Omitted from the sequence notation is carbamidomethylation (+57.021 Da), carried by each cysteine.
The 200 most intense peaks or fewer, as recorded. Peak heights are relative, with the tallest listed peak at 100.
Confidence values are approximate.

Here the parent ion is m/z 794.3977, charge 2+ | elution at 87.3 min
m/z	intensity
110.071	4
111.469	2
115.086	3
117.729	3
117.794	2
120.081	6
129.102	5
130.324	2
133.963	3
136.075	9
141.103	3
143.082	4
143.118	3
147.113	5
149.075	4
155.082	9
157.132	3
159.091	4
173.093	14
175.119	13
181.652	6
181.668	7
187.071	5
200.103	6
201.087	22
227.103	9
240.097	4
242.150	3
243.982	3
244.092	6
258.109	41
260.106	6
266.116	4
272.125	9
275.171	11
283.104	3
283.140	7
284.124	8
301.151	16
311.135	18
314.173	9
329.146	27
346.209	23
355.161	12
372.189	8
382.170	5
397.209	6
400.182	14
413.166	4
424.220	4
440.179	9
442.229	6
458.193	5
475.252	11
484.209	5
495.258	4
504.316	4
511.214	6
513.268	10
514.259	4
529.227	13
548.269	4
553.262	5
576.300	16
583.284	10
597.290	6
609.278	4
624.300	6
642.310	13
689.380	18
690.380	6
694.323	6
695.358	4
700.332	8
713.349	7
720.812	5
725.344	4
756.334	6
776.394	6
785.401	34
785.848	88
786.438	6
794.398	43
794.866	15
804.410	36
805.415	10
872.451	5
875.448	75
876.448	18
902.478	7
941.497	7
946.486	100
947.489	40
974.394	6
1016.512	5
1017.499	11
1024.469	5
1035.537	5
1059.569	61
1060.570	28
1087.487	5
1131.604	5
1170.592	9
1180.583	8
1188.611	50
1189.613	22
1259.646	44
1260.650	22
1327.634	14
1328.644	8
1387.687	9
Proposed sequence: AEGAAELAADLTEAGAK
P(correct): 99%
Other possibilities: none in contention
Calculated monoisotopic mass: 1586.7788 Da
Cleavages seen: 14 of 16
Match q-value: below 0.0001
Protein: Putative inactive phenolphthiocerol synthesis polyketide synthase type I Pks1 (pks1, P96285)
Organism: Mycobacterium tuberculosis
Measured neutral mass: 1586.781 Da
Assigned peaks:
946.486  y10
875.448  y9
1059.569  y11
1188.611  y12
1259.646  y13
794.398  precursor^2
258.109  b3
947.489  y10+i
804.410  y8
1060.570  y11+i
329.146  b4
346.209  y4
201.087  b2
1260.650  y13+i
1189.613  y12+i
689.380  y7
876.448  y9+i
311.135  b4-H2O
301.151  a4
576.300  y6
400.182  b5
173.093  a2
642.310  b7
529.227  b6
275.171  y3
475.252  y5
805.415  y8+i
1170.592  y12-H2O
272.125  internal AAE
314.173  internal AEL
372.189  a5
713.349  b8
511.214  b6-H2O
624.300  b7-H2O
690.380  y7+i
200.103  internal GAA
129.102  y1-H2O
147.113  y1
187.071  internal EG
382.170  b5-H2O
240.097  b3-H2O
143.082  internal AA
115.086  internal AA-CO

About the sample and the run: Sample from Mycobacterium tuberculosis H37Rv. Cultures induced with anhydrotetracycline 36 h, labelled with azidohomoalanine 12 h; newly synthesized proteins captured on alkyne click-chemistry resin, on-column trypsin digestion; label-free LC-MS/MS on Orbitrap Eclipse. The peptides result from digestion with trypsin. Recorded on Orbitrap Eclipse.